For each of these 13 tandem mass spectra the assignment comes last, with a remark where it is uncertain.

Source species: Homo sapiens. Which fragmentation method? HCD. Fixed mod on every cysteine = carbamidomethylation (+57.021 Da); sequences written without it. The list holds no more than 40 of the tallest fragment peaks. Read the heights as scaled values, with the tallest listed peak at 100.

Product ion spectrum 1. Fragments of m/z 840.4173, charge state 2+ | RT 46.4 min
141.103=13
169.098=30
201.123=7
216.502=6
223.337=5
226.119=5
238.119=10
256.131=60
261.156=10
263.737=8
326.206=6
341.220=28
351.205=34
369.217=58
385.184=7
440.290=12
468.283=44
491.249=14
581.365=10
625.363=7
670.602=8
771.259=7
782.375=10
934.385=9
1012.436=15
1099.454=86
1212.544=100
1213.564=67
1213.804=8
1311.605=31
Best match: PASLVISDDYQTENK
Certainty: 99%
Intensity explained: 80%; Species: Homo sapiens; Precursor neutral mass: 1678.820 Da
Annotated peaks:
141.103: a2
169.098: b2
201.123: int SL
238.119: b3-H2O
256.131: b3
261.156: y2
341.220: a4
351.205: b4-H2O
369.217: b4
440.290: a5
468.283: b5
491.249: y4
581.365: b6
782.375: y6
1012.436: y8
1099.454: y9
1212.544: y10
1311.605: y11

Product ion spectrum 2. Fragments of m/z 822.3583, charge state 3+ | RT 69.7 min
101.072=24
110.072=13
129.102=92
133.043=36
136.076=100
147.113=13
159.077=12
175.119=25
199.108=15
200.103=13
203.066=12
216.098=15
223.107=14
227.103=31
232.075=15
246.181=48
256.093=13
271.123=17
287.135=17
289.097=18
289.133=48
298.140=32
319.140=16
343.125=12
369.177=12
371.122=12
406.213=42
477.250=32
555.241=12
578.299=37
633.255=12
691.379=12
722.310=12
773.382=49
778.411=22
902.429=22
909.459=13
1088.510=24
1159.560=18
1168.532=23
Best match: GGSYSQAASSDSAQGSDMSLTACKV
Certainty: 90%
Intensity explained: 42%; Precursor neutral mass: 2464.053 Da
Annotated peaks:
101.072: immonium Q
133.043: immonium C(cam)
136.076: immonium Y
246.181: y2
287.135: int SQA
406.213: y3
477.250: y4
578.299: y5
691.379: y6
722.310: b8
778.411: y7
909.459: y8
1168.532: y11

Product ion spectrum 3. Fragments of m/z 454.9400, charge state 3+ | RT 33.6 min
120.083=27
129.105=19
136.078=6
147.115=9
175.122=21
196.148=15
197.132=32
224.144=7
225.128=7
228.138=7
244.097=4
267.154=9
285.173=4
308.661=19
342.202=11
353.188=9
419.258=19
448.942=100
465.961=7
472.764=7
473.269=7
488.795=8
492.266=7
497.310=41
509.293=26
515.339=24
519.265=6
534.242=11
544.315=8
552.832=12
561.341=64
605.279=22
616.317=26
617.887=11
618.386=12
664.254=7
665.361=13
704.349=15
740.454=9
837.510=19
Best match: QLQRPPQNLLR
Certainty: 99%
Intensity explained: 60%; Species: Homo sapiens; Precursor neutral mass: 1361.798 Da
Annotated peaks:
175.122: y1
224.144: b2-H2O
225.128: b2-NH3
228.138: int NL
285.173: int QR
353.188: b3-NH3
419.258: y7++
448.942: precursor-H2O+++
472.764: b8-H2O++
473.269: b8-H2O++ 13C
488.795: y8-NH3++
497.310: y8++
509.293: b4-NH3
515.339: y4
552.832: y9-NH3++
561.341: y9++
617.887: y10++
618.386: y10++ 13C
740.454: y6
837.510: y7

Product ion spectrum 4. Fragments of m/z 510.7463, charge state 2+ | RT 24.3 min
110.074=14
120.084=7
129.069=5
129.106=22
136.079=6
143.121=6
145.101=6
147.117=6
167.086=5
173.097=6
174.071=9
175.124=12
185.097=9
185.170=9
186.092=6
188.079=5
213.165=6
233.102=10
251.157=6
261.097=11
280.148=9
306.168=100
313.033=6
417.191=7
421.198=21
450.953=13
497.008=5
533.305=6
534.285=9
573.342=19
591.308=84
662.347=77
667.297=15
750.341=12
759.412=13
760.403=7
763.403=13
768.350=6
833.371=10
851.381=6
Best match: [Acetyl]-NTTAGLDMR
Certainty: 60%
Other contenders: EMWTEVPK as its M+1 isotope, probability 10%
Another sequence also explains some of the peaks.
Precursor neutral mass: 1019.478 Da
Annotated peaks (top candidate): no assignments

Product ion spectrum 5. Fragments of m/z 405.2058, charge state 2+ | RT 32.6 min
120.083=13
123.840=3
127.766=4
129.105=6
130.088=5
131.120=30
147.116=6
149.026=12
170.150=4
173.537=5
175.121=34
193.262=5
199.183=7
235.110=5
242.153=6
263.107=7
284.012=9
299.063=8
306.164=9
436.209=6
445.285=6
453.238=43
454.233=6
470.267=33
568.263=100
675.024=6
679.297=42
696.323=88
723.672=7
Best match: IQDFMR
Certainty: 70%
Other contenders: LQDFMR, probability 20%
The I/L forms fit the peaks equally well.
Precursor neutral mass: 808.397 Da
Annotated peaks (top candidate):
120.083: immonium F
175.121: y1
235.110: int DF-CO
242.153: b2
263.107: int DF
306.164: y2
436.209: y3-NH3
453.238: y3
568.263: y4
679.297: y5-NH3
696.323: y5

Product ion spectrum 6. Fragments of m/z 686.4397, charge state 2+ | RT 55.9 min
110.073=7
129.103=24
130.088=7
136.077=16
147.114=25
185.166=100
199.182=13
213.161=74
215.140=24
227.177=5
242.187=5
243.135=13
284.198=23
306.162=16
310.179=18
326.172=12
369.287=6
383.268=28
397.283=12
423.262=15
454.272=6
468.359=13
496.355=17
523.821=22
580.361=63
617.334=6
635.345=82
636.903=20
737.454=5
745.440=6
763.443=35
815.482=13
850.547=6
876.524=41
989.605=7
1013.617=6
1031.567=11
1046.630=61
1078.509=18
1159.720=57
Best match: VILGLLKPDLYK
Certainty: 99%
Intensity explained: 86%; Species: Homo sapiens; Precursor neutral mass: 1370.865 Da
Annotated peaks:
129.103: y1-H2O
130.088: y1-NH3
136.077: immonium Y
147.114: y1
185.166: a2
199.182: int IL-CO
213.161: b2
227.177: int IL
242.187: int LK
284.198: int ILG
310.179: y2
326.172: int PDL
383.268: b4
397.283: int ILGL
423.262: y3
454.272: int LKPD
468.359: a5
496.355: b5
523.821: y9++
580.361: y10++
617.334: y5-H2O
635.345: y5
636.903: y11++
763.443: y6
876.524: y7
989.605: y8
1046.630: y9
1159.720: y10

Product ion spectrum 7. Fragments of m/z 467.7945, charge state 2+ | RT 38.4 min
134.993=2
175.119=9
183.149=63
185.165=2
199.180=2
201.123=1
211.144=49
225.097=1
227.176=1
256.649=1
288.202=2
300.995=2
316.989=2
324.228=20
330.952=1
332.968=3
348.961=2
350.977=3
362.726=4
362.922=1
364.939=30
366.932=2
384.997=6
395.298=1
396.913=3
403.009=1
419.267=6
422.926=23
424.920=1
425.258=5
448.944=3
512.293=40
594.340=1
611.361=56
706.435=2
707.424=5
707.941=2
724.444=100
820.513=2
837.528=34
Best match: PLLVSHLR
Certainty: 99%
Intensity explained: 81%; Species: Homo sapiens; Precursor neutral mass: 933.574 Da
Annotated peaks:
175.119: y1
183.149: a2
199.180: int LL-CO
211.144: b2
225.097: int SH
227.176: int LL
256.649: y4++
288.202: y2
324.228: b3
362.726: y6++
419.267: y7++
425.258: y3
512.293: y4
594.340: y5-NH3
611.361: y5
706.435: y6-H2O
707.424: y6-NH3
724.444: y6
837.528: y7

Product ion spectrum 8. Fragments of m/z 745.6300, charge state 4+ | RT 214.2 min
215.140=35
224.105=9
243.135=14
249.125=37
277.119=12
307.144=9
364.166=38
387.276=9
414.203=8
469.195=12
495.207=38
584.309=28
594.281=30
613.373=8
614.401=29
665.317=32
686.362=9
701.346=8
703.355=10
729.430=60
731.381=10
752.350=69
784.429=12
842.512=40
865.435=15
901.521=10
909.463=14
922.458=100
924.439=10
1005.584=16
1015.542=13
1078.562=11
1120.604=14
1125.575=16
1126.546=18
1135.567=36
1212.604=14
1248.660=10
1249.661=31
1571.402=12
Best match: [Carbamyl]-AINNAKVTPGSTCAVFGLGGVGLSAVMGCK
Certainty: 90%
Intensity explained: 43%; Species: Homo sapiens; Precursor neutral mass: 2978.491 Da
Annotated peaks:
307.144: y2
364.166: y3
495.207: y4
594.281: y5
665.317: y6
752.350: y7
865.435: y8
922.458: y9
1078.562: b11-H2O
1135.567: y12
1248.660: y13

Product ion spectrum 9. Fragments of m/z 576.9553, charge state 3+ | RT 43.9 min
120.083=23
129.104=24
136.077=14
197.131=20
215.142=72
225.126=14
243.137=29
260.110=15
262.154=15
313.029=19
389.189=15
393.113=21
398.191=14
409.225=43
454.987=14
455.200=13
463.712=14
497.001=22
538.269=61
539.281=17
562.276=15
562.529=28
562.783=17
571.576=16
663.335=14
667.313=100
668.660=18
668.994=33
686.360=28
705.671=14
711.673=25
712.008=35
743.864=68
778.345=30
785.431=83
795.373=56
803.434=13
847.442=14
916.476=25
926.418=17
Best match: [Carbamyl]-AKGEKFVMQEEFSR
Certainty: 99%
Intensity explained: 45%; Species: Homo sapiens; Precursor neutral mass: 1727.844 Da
Annotated peaks:
120.083: immonium F
260.110: int MQ
262.154: y2
389.189: y6-H2O++
398.191: y6++
409.225: y3
455.200: y7-NH3++
463.712: y7++
538.269: y4
667.313: y5
743.864: y12++
778.345: y6-NH3
795.373: y6
916.476: b8-H2O
926.418: y7

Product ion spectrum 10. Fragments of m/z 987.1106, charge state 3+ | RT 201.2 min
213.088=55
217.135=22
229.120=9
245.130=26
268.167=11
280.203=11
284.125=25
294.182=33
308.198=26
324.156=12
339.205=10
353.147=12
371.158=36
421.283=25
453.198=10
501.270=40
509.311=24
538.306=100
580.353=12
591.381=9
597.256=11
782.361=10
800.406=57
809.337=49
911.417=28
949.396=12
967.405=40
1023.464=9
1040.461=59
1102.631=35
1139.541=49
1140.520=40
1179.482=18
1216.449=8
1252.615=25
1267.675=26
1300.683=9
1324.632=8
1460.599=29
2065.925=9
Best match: N[Deamidated]PASPPEEGSPDPDSTGALVEEEDPFFK
Certainty: 90%
Intensity explained: 59%; Species: Homo sapiens; Precursor neutral mass: 2958.310 Da
Annotated peaks:
213.088: b2
217.135: int PF-CO
229.120: int VE
245.130: int PF
284.125: b3
294.182: y2
324.156: int PPE
353.147: b4-H2O
371.158: b4
453.198: int PPEE
538.306: y4
597.256: int PPEEGS
911.417: y7
949.396: b10-H2O
967.405: b10
1040.461: y8
1139.541: y9
1179.482: b12
1252.615: y10
1460.599: b15-H2O

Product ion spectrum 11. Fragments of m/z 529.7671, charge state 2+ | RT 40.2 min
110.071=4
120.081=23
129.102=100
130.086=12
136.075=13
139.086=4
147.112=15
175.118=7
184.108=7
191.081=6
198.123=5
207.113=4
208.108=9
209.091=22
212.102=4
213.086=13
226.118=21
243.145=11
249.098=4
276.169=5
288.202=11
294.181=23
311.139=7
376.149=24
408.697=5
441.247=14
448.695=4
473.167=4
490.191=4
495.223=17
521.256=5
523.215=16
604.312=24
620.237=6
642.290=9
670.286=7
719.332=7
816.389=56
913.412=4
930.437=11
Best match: KNPDYFFK
Certainty: 99%
Intensity explained: 79%; Species: Homo sapiens; Precursor neutral mass: 1057.520 Da
Annotated peaks:
120.081: immonium F
129.102: y1-H2O
130.086: y1-NH3
136.075: immonium Y
147.112: y1
184.108: int NP-CO
212.102: int NP
213.086: int PD
226.118: b2-NH3
243.145: b2
276.169: y2-H2O
294.181: y2
311.139: int YF
376.149: int PDY
408.697: y6++
441.247: y3
490.191: int NPDY
521.256: precursor-NH3++
523.215: int PDYF
604.312: y4
670.286: int PDYFF
719.332: y5
816.389: y6
913.412: y7-NH3
930.437: y7

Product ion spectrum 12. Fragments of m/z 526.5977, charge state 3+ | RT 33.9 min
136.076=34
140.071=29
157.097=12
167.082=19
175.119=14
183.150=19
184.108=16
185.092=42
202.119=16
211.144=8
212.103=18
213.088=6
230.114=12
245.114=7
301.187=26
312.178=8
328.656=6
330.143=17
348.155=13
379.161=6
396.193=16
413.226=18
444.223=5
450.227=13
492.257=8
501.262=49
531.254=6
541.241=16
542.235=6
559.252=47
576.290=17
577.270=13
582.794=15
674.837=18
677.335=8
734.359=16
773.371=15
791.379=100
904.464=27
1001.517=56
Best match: QTPSYPLGGTYTHR
Certainty: 99%
Intensity explained: 84%; Species: Homo sapiens; Precursor neutral mass: 1576.771 Da
Annotated peaks:
136.076: immonium Y
157.097: int PS-CO
167.082: int PS-H2O
175.119: y1
183.150: int PL-CO
185.092: int PS
202.119: a2
211.144: int PL
212.103: b2-H2O
213.088: b2-NH3
230.114: b2
312.178: y2
330.143: int PSY-H2O
348.155: int PSY
379.161: int GGTY
396.193: y7++
413.226: y3
444.223: y8-NH3++
450.227: y12+++
492.257: y9-H2O++
501.262: y9++
559.252: b5-H2O
576.290: y4
582.794: y10++
674.837: y12++
677.335: y5
734.359: y6
773.371: y7-H2O
791.379: y7
904.464: y8
1001.517: y9

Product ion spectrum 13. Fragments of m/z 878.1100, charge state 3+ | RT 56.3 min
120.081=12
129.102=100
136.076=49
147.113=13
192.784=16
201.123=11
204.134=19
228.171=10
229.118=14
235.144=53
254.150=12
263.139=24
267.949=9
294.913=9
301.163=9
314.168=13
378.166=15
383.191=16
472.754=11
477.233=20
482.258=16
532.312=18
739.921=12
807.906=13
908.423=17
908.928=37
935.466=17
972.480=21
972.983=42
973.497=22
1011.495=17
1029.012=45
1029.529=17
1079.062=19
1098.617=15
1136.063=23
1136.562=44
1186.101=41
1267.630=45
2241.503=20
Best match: VYVDVLKDSGRDYVSQFEGSALGK
Certainty: 90%
Intensity explained: 65%; Species: Homo sapiens; Precursor neutral mass: 2631.308 Da
Annotated peaks:
120.081: immonium F
129.102: y1-H2O
136.076: immonium Y
147.113: y1
204.134: y2
235.144: a2
263.139: b2
301.163: int SGR
378.166: int YVD
477.233: b4
532.312: y6
908.423: y17++
908.928: y17++ 13C
972.480: y18++
972.983: y18++ 13C
1029.012: y19++
1136.063: y21++
1136.562: y21++ 13C
1267.630: y12-H2O